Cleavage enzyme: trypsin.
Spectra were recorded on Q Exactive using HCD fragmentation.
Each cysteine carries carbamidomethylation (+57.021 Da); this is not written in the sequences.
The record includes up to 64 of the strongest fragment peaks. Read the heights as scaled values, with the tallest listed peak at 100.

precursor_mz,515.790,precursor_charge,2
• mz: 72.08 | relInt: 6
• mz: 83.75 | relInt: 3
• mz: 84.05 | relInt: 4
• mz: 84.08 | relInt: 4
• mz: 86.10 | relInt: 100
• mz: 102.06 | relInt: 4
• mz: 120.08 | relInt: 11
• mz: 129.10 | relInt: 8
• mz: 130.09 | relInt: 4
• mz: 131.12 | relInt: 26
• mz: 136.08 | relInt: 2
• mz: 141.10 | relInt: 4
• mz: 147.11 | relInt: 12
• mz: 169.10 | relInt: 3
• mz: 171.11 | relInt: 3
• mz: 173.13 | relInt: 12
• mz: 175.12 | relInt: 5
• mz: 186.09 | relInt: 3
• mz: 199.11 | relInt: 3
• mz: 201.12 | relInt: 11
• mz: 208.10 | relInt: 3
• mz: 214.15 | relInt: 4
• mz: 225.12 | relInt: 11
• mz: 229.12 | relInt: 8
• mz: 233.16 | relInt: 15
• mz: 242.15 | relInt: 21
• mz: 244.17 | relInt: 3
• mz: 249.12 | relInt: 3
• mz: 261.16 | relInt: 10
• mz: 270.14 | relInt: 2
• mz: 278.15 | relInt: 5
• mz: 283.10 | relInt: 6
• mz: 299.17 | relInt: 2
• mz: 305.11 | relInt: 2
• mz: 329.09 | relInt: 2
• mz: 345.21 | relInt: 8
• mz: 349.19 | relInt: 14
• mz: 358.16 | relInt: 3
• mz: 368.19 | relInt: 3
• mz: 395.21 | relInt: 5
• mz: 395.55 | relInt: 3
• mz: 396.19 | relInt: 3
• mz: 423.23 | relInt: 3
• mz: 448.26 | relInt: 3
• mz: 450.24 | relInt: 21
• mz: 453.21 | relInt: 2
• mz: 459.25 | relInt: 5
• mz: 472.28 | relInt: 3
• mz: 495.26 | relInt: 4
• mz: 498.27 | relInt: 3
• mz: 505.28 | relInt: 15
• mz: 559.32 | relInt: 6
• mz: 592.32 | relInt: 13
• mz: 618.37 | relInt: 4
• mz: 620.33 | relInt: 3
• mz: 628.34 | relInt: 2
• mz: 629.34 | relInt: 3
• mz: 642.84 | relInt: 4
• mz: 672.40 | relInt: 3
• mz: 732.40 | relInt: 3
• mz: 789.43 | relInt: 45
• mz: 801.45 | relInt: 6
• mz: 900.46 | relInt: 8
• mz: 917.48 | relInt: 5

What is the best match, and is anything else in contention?
IQGNLGVAMK (confidence 99%)

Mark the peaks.
72.08,immonium V
84.05,immonium Q-17
84.08,immonium K-17
86.10,immonium L/I
129.10,y1-18
130.09,y1-17
147.11,y1
171.11,internal-LG
186.09,internal-QG
214.15,a2
225.12,b2-17
242.15,b2
278.15,y2
299.17,b3
349.19,y3
395.21,y8^2
396.19,b4-17
448.26,y4
459.25,y9^2
505.28,y5
618.37,y6
732.40,y7
789.43,y8
900.46,y9-17
917.48,y9

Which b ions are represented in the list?
b2 and b3.

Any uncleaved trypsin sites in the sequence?
Missed cleavages: none.

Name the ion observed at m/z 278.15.
You are looking at y2 at m/z 278.15, which corresponds to the last 2 residues (MK), charge 1+.

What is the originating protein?
Sterol carrier protein 2 (PSYICH_LOCUS1691, A0A9P0CAQ4), residues 513 to 522.